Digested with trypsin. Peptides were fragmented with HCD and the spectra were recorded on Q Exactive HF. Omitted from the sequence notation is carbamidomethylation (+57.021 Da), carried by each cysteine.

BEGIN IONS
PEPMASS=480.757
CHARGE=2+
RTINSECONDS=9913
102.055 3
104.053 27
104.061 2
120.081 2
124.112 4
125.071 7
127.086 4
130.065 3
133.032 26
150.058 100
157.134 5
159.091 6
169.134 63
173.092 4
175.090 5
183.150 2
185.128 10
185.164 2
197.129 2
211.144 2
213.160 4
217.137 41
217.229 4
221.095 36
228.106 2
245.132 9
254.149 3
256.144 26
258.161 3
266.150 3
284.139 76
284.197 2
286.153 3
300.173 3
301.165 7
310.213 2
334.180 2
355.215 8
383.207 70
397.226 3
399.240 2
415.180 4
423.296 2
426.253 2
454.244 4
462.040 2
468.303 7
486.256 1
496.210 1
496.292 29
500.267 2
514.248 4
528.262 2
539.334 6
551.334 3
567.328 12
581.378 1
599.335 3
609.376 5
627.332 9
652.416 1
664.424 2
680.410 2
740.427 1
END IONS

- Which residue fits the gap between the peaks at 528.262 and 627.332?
  The match is valine (V): gap 99.070, residue mass 99.068.

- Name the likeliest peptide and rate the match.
  1) LMPWVLAM - 98%

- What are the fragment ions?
  y1 (150.058), y2 (221.095), y3 (334.180), b2 (245.132), b4 (528.262), b5 (627.332), a2 (217.137), a4 (500.267), a5 (599.335), int VLA (284.197), int PWV (383.207), int WVL (399.240), int MPW (415.180), int PWVL (496.292), int MPWV (514.248), int PWVLA (567.328), imm(M) (104.053), imm(W) (159.091)

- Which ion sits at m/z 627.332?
  m/z: 627.332 | Ion: b5 | Description: the first 5 residues (LMPWV), charge 1+

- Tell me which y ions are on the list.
  y1, y2 and y3.

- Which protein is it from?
  Glutathione S-transferase theta-1 (GSTT1, P30711), residues 231 to 238.

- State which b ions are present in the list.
  b2, b4 and b5.